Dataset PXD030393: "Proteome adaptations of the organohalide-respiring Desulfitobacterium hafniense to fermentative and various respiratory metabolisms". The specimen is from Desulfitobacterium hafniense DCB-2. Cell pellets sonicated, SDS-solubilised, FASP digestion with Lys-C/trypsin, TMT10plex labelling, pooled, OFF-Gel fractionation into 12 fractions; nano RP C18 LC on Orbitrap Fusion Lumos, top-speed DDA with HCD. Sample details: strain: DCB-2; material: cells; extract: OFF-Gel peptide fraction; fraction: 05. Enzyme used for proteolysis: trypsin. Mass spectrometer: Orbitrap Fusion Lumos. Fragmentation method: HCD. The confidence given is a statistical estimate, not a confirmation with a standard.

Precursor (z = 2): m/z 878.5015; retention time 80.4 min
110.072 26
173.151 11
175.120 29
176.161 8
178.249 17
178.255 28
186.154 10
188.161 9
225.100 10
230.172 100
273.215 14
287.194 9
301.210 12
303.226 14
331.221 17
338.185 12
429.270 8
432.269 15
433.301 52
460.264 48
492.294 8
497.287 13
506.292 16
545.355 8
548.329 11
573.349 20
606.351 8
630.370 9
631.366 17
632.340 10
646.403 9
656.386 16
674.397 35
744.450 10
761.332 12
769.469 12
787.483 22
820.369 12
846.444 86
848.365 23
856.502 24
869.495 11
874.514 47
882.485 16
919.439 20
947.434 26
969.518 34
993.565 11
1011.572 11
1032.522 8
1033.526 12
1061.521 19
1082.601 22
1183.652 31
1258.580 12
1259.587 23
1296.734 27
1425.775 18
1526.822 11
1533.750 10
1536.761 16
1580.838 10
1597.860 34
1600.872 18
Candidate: [TMT6plex]-TELTISHLSQIER
Conf.: very strong
Molecular formula: C73[13C]4H131N20[15N]O25
Calculated monoisotopic mass: 1754.9730 Da
Explained intensity: 54%
Backbone bonds with an ion: 10 of 12
Protein's organism: Desulfitobacterium hafniense
Order taken from the database: Q10-E12
Labelled peaks:
| m/z | ion |
|---|---|
| 175.120 | y1 +R |
| 632.340 | y5 |
| 882.485 | y7 +HL |
| 969.518 | y8 +S |
| 1082.601 | y9 +I |
| 1183.652 | y10 +T |
| 1296.734 | y11 +L |
| 1425.775 | y12 +E |
| 331.221 | b1 +[TMT6plex]-T |
| 460.264 | b2 +E |
| 573.349 | b3 +L |
| 674.397 | b4 +T |
| 787.483 | b5 +I |
| 874.514 | b6 +S |
| 1011.572 | b7 +H |
| 506.292 | b7++ |
| 606.351 | b9++ +LS |
| 656.386 | b4-H2O |
| 769.469 | b5-H2O |
| 856.502 | b6-H2O |
| 993.565 | b7-H2O |
| 497.287 | b7-H2O++ |
| 303.226 | a1 |
| 432.269 | a2 |
| 545.355 | a3 |
| 646.403 | a4 |
| 869.495 | precursor-H2O++ |
| 225.100 | internal SH |
| 338.185 | internal ISH |
| 110.072 | imm(H) |
| 230.172 | intact tag |